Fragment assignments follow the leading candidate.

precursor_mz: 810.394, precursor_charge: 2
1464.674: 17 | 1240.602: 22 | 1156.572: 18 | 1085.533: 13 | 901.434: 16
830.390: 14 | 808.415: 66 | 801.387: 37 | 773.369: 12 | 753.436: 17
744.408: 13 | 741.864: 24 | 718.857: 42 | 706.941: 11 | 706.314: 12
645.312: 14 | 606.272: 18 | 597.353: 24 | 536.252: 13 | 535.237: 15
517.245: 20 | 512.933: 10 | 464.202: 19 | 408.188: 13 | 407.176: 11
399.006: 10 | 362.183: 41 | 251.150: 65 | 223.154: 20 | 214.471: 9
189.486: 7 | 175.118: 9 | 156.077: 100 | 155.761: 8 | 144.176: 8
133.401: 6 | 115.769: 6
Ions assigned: y1 +H 156.077 | y4 +GGH 407.176 | y5 +G 464.202 | y6 +A 535.237 | y7 +A 606.272 | y12 1240.602 | y14^2+ +LE 741.864 | b2 +HL 251.150 | b4 +EH 517.245 | b5 +Q 645.312 | b6 +Q 773.369 | b7 +Q 901.434 | b9 +LA 1085.533 | b10 +A 1156.572 | y9-17 830.390 | b3-18 362.183 | a2 223.154 | parent-18^2+ 801.387
Shortlist: {"HLEHQQQLAAGGGHH": 0.99}
Modified residues: none; Intensity explained: 62%; Bond coverage: 12 of 14; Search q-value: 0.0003; Order taken from the database: G12-H14

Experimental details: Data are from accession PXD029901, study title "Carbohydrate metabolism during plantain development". Organism: Musa AAB Group. Sample conditions: material: fruit pulp; extract: phenol extraction, ammonium acetate precipitation, tryptic digest. The peptides come from proteins digested with trypsin. Measured on Q Exactive.